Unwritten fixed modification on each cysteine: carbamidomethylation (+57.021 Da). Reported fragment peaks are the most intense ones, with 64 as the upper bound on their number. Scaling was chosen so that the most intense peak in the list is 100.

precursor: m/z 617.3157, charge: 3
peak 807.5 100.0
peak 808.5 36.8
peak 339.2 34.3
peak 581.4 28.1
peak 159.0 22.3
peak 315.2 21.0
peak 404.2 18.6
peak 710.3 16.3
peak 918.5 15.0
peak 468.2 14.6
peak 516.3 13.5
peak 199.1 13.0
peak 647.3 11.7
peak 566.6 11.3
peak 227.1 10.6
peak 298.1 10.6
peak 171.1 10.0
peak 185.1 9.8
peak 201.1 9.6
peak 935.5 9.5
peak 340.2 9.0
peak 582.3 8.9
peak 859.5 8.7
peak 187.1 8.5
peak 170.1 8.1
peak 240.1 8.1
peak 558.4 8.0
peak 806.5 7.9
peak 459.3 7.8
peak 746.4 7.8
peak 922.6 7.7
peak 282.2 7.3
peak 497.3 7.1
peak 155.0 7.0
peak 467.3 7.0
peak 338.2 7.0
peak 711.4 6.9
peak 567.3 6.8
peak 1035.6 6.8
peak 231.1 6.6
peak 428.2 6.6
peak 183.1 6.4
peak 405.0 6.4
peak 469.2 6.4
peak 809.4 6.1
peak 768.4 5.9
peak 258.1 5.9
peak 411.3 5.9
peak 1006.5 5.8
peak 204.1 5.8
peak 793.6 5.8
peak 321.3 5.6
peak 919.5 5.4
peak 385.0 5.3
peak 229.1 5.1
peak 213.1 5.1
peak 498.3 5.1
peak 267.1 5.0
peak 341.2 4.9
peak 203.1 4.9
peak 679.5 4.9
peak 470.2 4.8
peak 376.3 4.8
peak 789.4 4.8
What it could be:
1) WQLSVATEQPELEGPR[+10.0083] (confidence 0.99)
Modifications: a heavy SILAC label on R16
Chemical formula: C75[13C]6H126N18[15N]4O27
Monoisotopic mass: 1848.9245 Da
Error: +0.4 ppm
Intensity explained: 57%
Bond coverage: 10 of 15
From protein: Nucleolar RNA helicase 2 (DDX21, Q9NR30)
Location: 703-718
Protein's organism: Homo sapiens
Stretches of unproven order: W1-Q2, S4-E8
Fragment assignments: 159.0 (Imm-W); 170.1 (y3^2); 185.1 (y1); 282.2 (y2); 298.1 (b2-NH3); 315.2 (b2); 321.3 (y3-H2O); 339.2 (y3); 404.2 (y7^2); 411.3 (b3-NH3); 428.2 (b3); 468.2 (y4); 497.3 (b4-H2O); 581.4 (y5); 582.3 (y5 13C); 710.3 (y6); 711.4 (y6 13C); 807.5 (y7); 808.5 (y7 13C); 918.5 (y8-NH3); 919.5 (y8-NH3 13C); 935.5 (y8)

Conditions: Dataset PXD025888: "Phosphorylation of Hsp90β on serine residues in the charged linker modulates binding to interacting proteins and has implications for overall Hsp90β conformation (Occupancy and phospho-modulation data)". Species of origin: Homo sapiens. MS instrument: Orbitrap Fusion. Expect fragment mass errors of up to 0.5 m/z.